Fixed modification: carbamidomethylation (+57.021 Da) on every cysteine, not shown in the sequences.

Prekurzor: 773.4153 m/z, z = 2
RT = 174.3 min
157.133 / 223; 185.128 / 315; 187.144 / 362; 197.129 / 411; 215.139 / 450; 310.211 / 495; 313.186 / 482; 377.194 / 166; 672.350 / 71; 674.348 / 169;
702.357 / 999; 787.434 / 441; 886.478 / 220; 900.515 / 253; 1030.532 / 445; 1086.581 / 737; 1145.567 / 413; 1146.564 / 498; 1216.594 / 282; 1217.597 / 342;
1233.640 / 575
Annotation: y6 at 674.348 | y7 at 787.434 | y8 at 900.515 | y10 at 1086.581 | y11 at 1233.640 | b2 at 185.128 | b3 at 313.186 | y12-H2O++ at 672.350 | a2 at 157.133
Best candidate: LAQFGEILNNVAEK
ID confidence: 0.90
Molecular formula: C69H112N18O22
Calculated monoisotopic mass: 1544.8199 Da
Error: -2.5 ppm
Intensity explained: 39%
Bond coverage: 6 of 13
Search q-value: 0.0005
Species: Pseudomonas putida
Stretches of unproven order: L1-A2, G5-E6, N9-K14

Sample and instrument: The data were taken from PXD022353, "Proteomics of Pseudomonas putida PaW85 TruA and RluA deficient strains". The sample originates from Pseudomonas putida KT2440. Sample conditions: strain: PaW85 (KT2440 isogenic); material: whole cells; genotype: wild type; medium: M9 glucose + casamino acids; time: mid-log phase. The enzyme used for digestion was trypsin. Measurements were performed with LTQ Orbitrap XL as the instrument.